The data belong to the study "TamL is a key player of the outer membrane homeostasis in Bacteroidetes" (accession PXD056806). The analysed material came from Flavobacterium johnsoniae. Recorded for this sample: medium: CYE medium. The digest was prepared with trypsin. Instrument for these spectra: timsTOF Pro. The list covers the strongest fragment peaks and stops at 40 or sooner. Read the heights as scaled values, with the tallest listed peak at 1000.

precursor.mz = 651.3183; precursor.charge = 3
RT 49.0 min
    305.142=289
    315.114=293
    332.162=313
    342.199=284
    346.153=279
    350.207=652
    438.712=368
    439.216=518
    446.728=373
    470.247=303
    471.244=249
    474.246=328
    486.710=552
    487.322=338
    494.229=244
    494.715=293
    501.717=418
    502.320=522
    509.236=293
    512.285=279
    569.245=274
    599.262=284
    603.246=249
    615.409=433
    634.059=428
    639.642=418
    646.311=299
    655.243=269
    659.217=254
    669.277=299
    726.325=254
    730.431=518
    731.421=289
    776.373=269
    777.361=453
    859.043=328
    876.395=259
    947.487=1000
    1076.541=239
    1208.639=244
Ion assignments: y4 502.320, y5 +L 615.409, y6 +D 730.431, y8 +GC[Carbamidomethyl] 947.487, y8²⁺ 474.246, y9 +E 1076.541, y11²⁺ +NT 646.311, y12²⁺ +C[Carbamidomethyl] 726.325, b7 876.395, b7²⁺ 438.712, b11²⁺ 669.277, b8-H2O²⁺ 494.229, b8-NH3²⁺ 494.715, b10-NH3²⁺ 603.246, int DLI 342.199
Suggested sequence: KMLQC[Carbamidomethyl]NTEGC[Carbamidomethyl]DLILEK
Est. probability: 90%
PTMs: carbamidomethylation on C5 and carbamidomethylation on C10
Intensity explained: 39%
Protein: DUF2797 domain-containing protein (SAMN05444388_101198, A0A1M6RII5)
Protein positions: 168-183
Species: Flavobacterium johnsoniae
Stretches of unproven order: K1-Q4, N6-T7, G9-C10, I13-K16